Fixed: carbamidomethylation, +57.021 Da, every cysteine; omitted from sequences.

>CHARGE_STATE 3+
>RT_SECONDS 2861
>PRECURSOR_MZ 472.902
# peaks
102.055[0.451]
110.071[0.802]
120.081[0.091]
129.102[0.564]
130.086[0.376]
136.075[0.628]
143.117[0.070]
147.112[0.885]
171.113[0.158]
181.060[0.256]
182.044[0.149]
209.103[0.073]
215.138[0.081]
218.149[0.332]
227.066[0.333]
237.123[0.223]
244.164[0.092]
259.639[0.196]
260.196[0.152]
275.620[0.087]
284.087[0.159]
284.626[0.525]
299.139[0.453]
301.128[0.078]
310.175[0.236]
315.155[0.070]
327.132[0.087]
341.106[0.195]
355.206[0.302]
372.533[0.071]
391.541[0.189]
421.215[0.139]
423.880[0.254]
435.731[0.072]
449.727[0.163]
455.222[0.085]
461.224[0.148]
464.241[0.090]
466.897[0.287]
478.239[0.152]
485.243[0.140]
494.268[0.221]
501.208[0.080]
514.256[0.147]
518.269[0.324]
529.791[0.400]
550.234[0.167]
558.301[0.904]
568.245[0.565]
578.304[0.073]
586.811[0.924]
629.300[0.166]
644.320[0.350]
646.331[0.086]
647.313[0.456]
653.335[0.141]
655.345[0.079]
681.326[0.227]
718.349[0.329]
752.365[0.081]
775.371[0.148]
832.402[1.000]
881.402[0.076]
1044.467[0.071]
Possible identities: {"EN(+0.98)GGARLAEYHAK": "high"}
Explained intensity: 70% | Protein: Apolipoprotein A-I (APOA1, P02647) | Taxon: Homo sapiens | Residues whose order the peaks leave open: R6-L7
Fragment matches: 147.112 (y1), 218.149 (y2), 355.206 (y3), 518.269 (y4), 259.639 (y4(2+)), 647.313 (y5), 718.349 (y6), 494.268 (y8(2+)), 529.791 (y9(2+)), 558.301 (y10(2+)), 372.533 (y10(3+)), 586.811 (y11(2+)), 391.541 (y11(3+)), 644.320 (y12(2+)), 129.102 (y1-H2O), 130.086 (y1-NH3), 629.300 (y5-H2O), 315.155 (y5-H2O(2+)), 578.304 (y11-NH3(2+)), 227.066 (b2-H2O), 284.087 (b3-H2O), 341.106 (b4-H2O), 568.245 (b6-H2O), 284.626 (b6-H2O(2+)), 681.326 (b7-H2O), 752.365 (b8-H2O), 881.402 (b9-H2O), 1044.467 (b10-H2O), 102.055 (a1), 466.897 (p-H2O(3+)), 209.103 (internal HA), 301.128 (internal YH), 501.208 (internal AEYH), 110.071 (imm H), 136.075 (imm Y)

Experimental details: Sample source (organism): Homo sapiens. Experimental condition: material: colorectal tissue, microdissected cells (FFPE); clinical group: normal mucosa. The enzyme used for digestion was trypsin. The fragments were produced by HCD.